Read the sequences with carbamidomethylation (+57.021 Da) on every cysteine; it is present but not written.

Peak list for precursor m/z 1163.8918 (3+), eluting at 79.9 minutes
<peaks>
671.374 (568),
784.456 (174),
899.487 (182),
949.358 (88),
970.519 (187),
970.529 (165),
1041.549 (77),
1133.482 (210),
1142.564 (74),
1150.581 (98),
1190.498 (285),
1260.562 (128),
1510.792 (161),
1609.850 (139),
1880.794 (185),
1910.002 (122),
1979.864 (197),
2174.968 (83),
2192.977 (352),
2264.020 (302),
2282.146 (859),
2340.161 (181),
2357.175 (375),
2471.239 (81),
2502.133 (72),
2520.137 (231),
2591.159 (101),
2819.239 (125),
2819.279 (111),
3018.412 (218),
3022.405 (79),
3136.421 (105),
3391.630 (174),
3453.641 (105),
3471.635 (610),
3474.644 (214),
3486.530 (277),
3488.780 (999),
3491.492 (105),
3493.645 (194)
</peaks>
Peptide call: SADPQDM[+15.9949]STALGW[+15.9949]STSNVVNVAGQAADLPDAAVAK - 35%
Precursor neutral mass: 3488.654 Da
Matched peaks:
671.374  y7
784.456  y8
899.487  y9
949.358  b9
970.519  y10
1041.549  y11
1133.482  b11
1150.581  y23^2
1190.498  b12
1510.792  y16
1609.850  y17
1880.794  b18
1910.002  y20
1979.864  b19
2174.968  b21-H2O
2192.977  b21
2264.020  b22
2282.146  y23-H2O
2340.161  y24-NH3
2357.175  y24
2502.133  b25-H2O
2520.137  b25
2591.159  b26
2819.279  b28

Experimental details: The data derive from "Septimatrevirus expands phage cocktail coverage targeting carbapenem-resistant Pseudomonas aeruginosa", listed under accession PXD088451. The proteins had been digested by trypsin. The mass spectrometer used for acquisition was timsTOF HT.